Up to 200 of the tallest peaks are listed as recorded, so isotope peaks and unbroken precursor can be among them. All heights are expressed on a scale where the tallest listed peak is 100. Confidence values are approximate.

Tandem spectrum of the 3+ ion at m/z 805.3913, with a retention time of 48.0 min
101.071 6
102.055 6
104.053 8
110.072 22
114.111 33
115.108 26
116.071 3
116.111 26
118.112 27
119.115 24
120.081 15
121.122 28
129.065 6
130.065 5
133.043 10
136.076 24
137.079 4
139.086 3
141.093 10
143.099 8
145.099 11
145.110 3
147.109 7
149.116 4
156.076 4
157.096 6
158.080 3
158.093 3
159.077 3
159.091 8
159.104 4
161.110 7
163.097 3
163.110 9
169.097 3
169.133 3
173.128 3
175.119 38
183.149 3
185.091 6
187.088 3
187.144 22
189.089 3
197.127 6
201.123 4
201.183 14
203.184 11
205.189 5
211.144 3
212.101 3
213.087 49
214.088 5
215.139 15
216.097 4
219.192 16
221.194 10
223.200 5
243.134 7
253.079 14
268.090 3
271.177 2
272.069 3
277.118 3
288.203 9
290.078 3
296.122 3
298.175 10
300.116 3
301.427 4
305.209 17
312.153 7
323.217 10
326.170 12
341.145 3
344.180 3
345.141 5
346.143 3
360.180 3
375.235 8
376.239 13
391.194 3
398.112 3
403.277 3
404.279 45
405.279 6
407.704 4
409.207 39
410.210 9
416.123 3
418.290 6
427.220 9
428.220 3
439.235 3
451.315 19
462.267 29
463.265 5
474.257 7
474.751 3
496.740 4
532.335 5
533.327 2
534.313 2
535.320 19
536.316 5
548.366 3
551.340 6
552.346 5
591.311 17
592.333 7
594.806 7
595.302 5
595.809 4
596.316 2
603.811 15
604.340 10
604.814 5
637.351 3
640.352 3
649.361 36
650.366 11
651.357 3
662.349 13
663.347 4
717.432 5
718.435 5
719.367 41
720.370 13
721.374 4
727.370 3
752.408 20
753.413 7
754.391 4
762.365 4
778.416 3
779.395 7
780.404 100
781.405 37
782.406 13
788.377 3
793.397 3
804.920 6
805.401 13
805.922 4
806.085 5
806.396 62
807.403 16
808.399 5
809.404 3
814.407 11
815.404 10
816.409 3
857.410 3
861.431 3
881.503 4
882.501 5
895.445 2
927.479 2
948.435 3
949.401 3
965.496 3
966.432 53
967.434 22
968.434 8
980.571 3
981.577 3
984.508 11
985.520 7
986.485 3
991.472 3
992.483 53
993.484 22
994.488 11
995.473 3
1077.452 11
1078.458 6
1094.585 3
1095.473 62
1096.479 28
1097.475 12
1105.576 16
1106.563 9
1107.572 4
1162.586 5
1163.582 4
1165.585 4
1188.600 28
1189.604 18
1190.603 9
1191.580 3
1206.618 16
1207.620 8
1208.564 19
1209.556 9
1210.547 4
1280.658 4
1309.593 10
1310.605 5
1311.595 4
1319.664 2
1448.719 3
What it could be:
1. [+304.2054]-VMGGMPDITIEC[+57.0215]SGAESSIR (0.99)
Mods: an iTRAQ 8-plex tag on the N-terminus and carbamidomethylation on C12; Chemical formula: C92[13C]7H168N27[15N]O35S3; Monoisotopic mass: 2413.1594 Da; Explained intensity: 60%; Bonds covered: 16 of 19; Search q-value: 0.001; Protein match: Sorbitol dehydrogenase (C7M84_018759, A0A423SGQ4); Location: 235-254; Measured neutral mass: 2413.152 Da; Stretches of unproven order: P6-D7, C12-S13
Fragment ions: 175.119 [y1], 288.203 [y2], 375.235 [y3], 462.267 [y4], 591.311 [y5], 662.349 [y6], 719.367 [y7], 966.432 [y9], 1095.473 [y10], 1208.564 [y11], 1309.593 [y12], 404.279 [b1], 535.320 [b2], 649.361 [b4], 780.404 [b5], 992.483 [b7], 1105.576 [b8], 1206.618 [b9], 158.093 [y1-NH3], 271.177 [y2-NH3], 949.401 [y9-NH3], 1077.452 [y10-H2O], 1188.600 [b9-H2O], 752.408 [a5], 101.071 [internal GA-CO], 129.065 [internal GA], 173.128 [internal SI-CO], 185.091 [internal PD-CO], 187.144 [internal IT-CO], 197.127 [internal IT-H2O], 201.123 [internal SI], 213.087 [internal PD], 215.139 [internal IT], 216.097 [internal SGA], 243.134 [internal IE], 272.069 [internal EC[+57.0215]-H2O], 290.078 [internal EC[+57.0215]], 326.170 [internal PDI], 344.180 [internal TIE], 345.141 [internal SGAE], 427.220 [internal PDIT], 102.055 [imm E], 104.053 [imm M], 133.043 [imm C(cam)], 114.111 [tag reporter], 115.108 [tag reporter], 116.111 [tag reporter], 118.112 [tag reporter], 119.115 [tag reporter], 121.122 [tag reporter], 214.088 [internal PD isotope], 405.279 [b1 isotope], 428.220 [internal PDIT isotope], 650.366 [b4 isotope], 663.347 [y6 isotope], 720.370 [y7 isotope], 721.374 [y7 2nd isotope], 753.413 [a5 isotope], 781.405 [b5 isotope], 782.406 [b5 2nd isotope], 967.434 [y9 isotope], 968.434 [y9 2nd isotope], 993.484 [b7 isotope], 994.488 [b7 2nd isotope], 1078.458 [y10-H2O isotope], 1096.479 [y10 isotope], 1097.475 [y10 2nd isotope], 1189.604 [b9-H2O isotope], 1190.603 [b9-H2O 2nd isotope], 1207.620 [b9 isotope], 1310.605 [y12 isotope]

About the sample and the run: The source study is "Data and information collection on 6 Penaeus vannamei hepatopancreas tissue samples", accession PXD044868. The sample comes from Penaeus vannamei. The sample: material: hepatopancreas; treatment: white spot syndrome virus infection; time: 12 h post infection. Digestion protease: trypsin. For these measurements the instrument was Q Exactive HF.